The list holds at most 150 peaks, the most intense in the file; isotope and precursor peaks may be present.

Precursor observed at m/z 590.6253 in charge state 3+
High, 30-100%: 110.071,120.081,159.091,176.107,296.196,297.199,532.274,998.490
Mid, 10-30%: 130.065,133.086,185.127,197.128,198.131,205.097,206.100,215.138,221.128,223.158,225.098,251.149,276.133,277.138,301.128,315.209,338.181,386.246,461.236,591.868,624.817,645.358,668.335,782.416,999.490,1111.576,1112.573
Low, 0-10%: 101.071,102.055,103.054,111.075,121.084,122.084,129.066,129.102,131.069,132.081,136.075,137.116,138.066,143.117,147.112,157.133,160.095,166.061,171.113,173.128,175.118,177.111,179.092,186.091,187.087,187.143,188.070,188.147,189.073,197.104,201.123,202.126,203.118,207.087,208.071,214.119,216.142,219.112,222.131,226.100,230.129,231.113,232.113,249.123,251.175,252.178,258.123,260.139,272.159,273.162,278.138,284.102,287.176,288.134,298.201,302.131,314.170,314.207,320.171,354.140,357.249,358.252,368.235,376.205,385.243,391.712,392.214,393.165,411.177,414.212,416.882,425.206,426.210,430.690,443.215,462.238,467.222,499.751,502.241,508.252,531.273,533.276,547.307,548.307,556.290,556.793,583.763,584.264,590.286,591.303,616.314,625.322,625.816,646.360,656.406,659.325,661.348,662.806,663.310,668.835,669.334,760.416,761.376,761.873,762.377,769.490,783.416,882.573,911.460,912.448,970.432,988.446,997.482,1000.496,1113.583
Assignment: FTWSHLSEHLAFER(+10) - very high
Modifications: a heavy SILAC label on R14
Error: -1.1 ppm
Explained intensity: 54%
Cleavages seen: 12 of 13
Precursor neutral mass: 1768.854 Da
Order not fixed by the main ion series: F1-T2
Annotated peaks: Imm-E (102.055) | Imm-H (110.071) | Imm-H 13C (111.075) | Imm-F (120.081) | Imm-F 13C (121.084) | Imm-W (159.091) | Imm-W 13C (160.095) | internal LS-CO (173.128) | y1 (185.127) | internal SH-CO (197.104) | internal LS (201.123) | internal LS 13C (202.126) | internal SH-H2O (207.087) | internal AF (219.112) | a2 (221.128) | a2 13C (222.131) | internal SH (225.098) | internal SH 13C (226.100) | b2-H2O (231.113) | b2 (249.123) | internal HL (251.149) | internal TW-CO (260.139) | internal TW (288.134) | y2 (314.170) | internal SHL-H2O (320.171) | internal SHL (338.181) | internal SEH (354.140) | y6(2+) (391.712) | y6(2+) 13C (392.214) | internal WSH-H2O (393.165) | internal WSH (411.177) | y3 (461.236) | y3 13C (462.238) | internal HLSE (467.222) | y8(2+) (499.751) | y4 (532.274) | y4 13C (533.276) | y9(2+) (556.290) | y9(2+) 13C (556.793) | y10(2+) (624.817) | y10(2+) 13C (625.322) | y5 (645.358) | y5 13C (646.360) | y11-H2O(2+) (659.325) | y11(2+) (668.335) | y11(2+) 13C (668.835) | y11(2+) 13C2 (669.334) | y12(2+) (761.376) | y12(2+) 13C (761.873) | y12(2+) 13C2 (762.377) | y6 (782.416) | y6 13C (783.416) | y7 (911.460) | b8-H2O (970.432) | b8 (988.446) | y8 (998.490) | y8 13C (999.490) | y8 13C2 (1000.496) | y9 (1111.576) | y9 13C (1112.573) | y9 13C2 (1113.583)

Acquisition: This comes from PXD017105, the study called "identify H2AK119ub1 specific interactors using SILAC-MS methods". Derived from Homo sapiens. Sample conditions: strain: HEK293T; material: nuclear extract pull-down; extract: mononucleosome pull-down, in-gel digest; bait: H2AK119ub1 mononucleosome and unmodified H2A mononucleosome mixed. Enzymatic digestion was performed using trypsin. Instrument = Q Exactive; fragmentation = HCD.